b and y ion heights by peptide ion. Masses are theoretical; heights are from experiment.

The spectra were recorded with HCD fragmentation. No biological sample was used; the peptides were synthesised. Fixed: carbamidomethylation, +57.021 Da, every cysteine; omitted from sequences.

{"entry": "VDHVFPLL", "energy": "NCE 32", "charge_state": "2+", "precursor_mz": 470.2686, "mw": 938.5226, "mz": [132.102,245.186,299.653,342.239,348.179,352.162,451.230,598.298,695.351,808.435], "intensity": [46,8,3,6,12,50,45,100,17,9], "label": ["y1","y2","b5^2","y3","b6^2","b3","b4","b5","b6","b7"]}

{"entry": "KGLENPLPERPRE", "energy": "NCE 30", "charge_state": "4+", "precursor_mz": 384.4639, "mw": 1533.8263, "mz": [279.161,299.208,331.854,392.209,401.214,428.250,448.751,497.277,542.293,639.346], "intensity": [3,5,5,100,2,5,7,22,22,2], "label": ["y4^2","b3","y8^3","y6^2","y3","b4","y7^2","y8^2","b5","b6"]}

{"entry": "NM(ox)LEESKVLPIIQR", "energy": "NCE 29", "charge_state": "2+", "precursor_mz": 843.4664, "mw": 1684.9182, "mz": [175.119,262.086,303.178,375.170,416.262,504.212,626.398,633.255,656.385,712.927,739.482,786.445,838.551,848.382,947.450,966.646,1053.678,1060.534,1182.720,1311.763,1424.847], "intensity": [18,66,5,14,6,25,100,10,4,22,60,6,62,6,14,19,33,20,39,28,16], "label": ["y1","b2","y2","b3","y3","b4","y5","b5","y11^2","y12^2","y6","y13^2","y7","b7","b8","y8","y9","b9","y10","y11","y12"]}

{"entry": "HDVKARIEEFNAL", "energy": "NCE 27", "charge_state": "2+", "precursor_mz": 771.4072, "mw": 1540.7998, "mz": [132.102,203.139,253.093,317.182,352.162,464.250,475.264,480.257,539.786,551.294,613.320,645.364,670.341,702.878,705.860,707.395,820.479,949.521,991.521,1062.558,1078.564,1190.653,1225.632,1289.721,1339.675,1404.748], "intensity": [1,6,57,4,17,3,2,5,11,1,21,2,83,7,100,4,4,8,4,11,10,15,10,30,4,14], "label": ["y1","y2","b2","y3","b3","y4","b8^2","b4","b9^2","b5","b10^2","y11^2","b11^2","y12^2","b12^2","b6","b7","b8","y8","y9","b9","y10","b10","y11","b11","y12"]}

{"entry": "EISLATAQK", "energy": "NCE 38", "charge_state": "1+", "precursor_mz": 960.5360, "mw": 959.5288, "mz": [147.113,243.134,275.171,330.166,346.208,447.256,514.287,518.293,718.409], "intensity": [37,61,35,100,69,75,20,43,18], "label": ["y1","b2","y2","b3","y3","y4","b5","y5","y7"]}

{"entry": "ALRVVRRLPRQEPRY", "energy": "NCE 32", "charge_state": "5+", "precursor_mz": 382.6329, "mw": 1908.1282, "mz": [171.118,182.081,185.128,218.121,270.187,284.528,322.222,338.182,341.230,348.237,354.573,405.563,406.607,426.288,435.235,440.298,449.293,473.249,490.620,492.307,523.643,524.658,529.791,531.356], "intensity": [2,23,3,6,3,22,3,15,7,3,2,2,18,6,100,2,4,21,3,4,3,5,11,4], "label": ["b3^2","y1","b2","y3^2","b5^2","b7^3","b8^3","y2","b3","b6^2","b9^3","y9^3","b10^3","b7^2","y3","b4","b11^3","y7^2","y11^3","b12^3","y12^3","b13^3","y8^2","b9^2"]}

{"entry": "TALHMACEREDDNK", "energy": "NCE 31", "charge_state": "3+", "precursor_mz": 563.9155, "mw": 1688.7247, "mz": [147.113,173.092,261.156,286.176,376.183,388.680,423.235,491.210,535.747,554.276,568.735,620.252,625.313,634.256,702.785,715.295,759.327,772.317,785.343,794.846,1065.427,1136.464,1267.504], "intensity": [16,45,75,6,9,2,23,2,3,12,24,2,4,79,100,83,42,16,2,3,3,12,8], "label": ["y1","b2","y2","b3","y3","y6^2","b4","y4","b9^2","b5","y9^2","y5","b6","y10^2","y11^2","b12^2","y12^2","b13^2","b7","y13^2","y8","y9","y10"]}

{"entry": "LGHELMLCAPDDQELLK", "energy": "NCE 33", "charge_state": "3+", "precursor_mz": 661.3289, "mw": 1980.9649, "mz": [147.113,260.197,308.172,341.173,373.281,397.715,437.214,477.730,479.248,502.324,514.767,550.298,630.382,681.339,745.409,794.423,860.436,954.454,957.489,1025.491,1028.526,1188.557], "intensity": [12,6,3,2,6,2,10,1,72,5,5,15,8,40,14,27,26,8,100,10,18,6], "label": ["y1","y2","b3","b6^2","y3","b7^2","b4","b8^2","y8^2","y4","y9^2","b5","y5","b6","y6","b7","y7","b8","y8","b9","y9","y10"]}

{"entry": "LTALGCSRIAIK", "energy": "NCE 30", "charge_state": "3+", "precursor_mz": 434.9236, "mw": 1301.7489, "mz": [147.113,215.139,260.197,286.176,331.234,424.245,444.318,452.755,509.297,544.816,595.340,600.419,687.451,847.482,904.503,1017.587,1043.567], "intensity": [37,24,12,5,4,5,1,47,68,100,62,2,10,14,68,16,9], "label": ["y1","b2","y2","b3","y3","y7^2","y4","y8^2","y9^2","y10^2","y11^2","y5","y6","y7","y8","y9","b10"]}

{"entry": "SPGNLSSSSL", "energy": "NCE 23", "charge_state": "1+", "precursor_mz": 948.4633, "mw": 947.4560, "mz": [185.092,356.156,393.198,469.241,480.230,556.273,593.314,643.305,707.357,730.337,764.378,817.369,861.431], "intensity": [3,21,2,100,6,54,21,36,10,52,31,50,22], "label": ["b2","b4","y4","b5","y5","b6","y6","b7","y7","b8","y8","b9","y9"]}

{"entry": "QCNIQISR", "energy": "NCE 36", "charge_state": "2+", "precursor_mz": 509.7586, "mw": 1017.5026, "mz": [175.119,262.151,289.096,375.235,403.139,503.294,516.224,616.378,730.421,890.451], "intensity": [36,45,7,51,4,100,2,37,86,25], "label": ["y1","y2","b2","y3","b3","y4","b4","y5","y6","y7"]}

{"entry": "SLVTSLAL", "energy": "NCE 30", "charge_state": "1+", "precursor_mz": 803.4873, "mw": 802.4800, "mz": [201.123,300.192,316.223,401.239,403.255,488.271,504.303,601.356,672.393], "intensity": [43,34,13,79,23,36,34,79,100], "label": ["b2","b3","y3","b4","y4","b5","y5","b6","b7"]}